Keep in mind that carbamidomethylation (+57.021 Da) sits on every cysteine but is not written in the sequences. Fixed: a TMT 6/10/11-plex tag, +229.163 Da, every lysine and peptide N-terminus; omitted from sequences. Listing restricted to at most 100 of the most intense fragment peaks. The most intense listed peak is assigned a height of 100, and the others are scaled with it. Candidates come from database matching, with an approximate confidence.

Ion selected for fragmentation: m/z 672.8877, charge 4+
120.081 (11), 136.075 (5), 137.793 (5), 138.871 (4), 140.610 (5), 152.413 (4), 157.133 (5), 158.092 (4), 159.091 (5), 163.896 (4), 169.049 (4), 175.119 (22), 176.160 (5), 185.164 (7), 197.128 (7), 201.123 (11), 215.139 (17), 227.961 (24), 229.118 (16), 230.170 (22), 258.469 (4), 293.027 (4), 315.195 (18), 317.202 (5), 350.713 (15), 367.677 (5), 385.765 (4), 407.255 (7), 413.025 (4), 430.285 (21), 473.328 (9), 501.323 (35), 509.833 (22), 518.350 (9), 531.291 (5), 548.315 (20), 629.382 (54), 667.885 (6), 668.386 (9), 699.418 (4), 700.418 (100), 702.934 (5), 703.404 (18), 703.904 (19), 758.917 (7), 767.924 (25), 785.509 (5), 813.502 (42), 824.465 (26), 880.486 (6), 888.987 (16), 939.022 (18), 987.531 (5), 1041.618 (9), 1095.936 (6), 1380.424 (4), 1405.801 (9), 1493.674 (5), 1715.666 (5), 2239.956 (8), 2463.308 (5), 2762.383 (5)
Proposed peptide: SIAQALVELEANSDLKPYLR
How sure: 0.99
Next best: none
Neutral mass: 2687.522 Da; Order not fixed by the main ion series: N12-D14, L15-K16, P17-L19
Assigned peaks:
| m/z | ion |
|---|---|
| 175.119 | y1 |
| 548.315 | y4 |
| 509.833 | y6^2 |
| 667.885 | y9^2 |
| 1405.801 | y10 |
| 703.404 | y10^2 |
| 767.924 | y11^2 |
| 824.465 | y12^2 |
| 888.987 | y13^2 |
| 317.202 | b1 |
| 430.285 | b2 |
| 501.323 | b3 |
| 629.382 | b4 |
| 700.418 | b5 |
| 813.502 | b6 |
| 1041.618 | b8 |
| 158.092 | y1-17 |
| 531.291 | y4-17 |
| 758.917 | y11-18^2 |
| 473.328 | a3 |
| 785.509 | a6 |
| 668.386 | precursor-18^4 |
| 201.123 | internal-VE-28 |
| 229.118 | internal-VE |
| 136.075 | Y immonium |
| 230.170 | tag ion |
| 703.904 | y10^2 iso1 |

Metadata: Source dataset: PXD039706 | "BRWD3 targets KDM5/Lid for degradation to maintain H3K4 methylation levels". Sample: Drosophila melanogaster. The proteins were cleaved with trypsin. Measured on Orbitrap Fusion (HCD).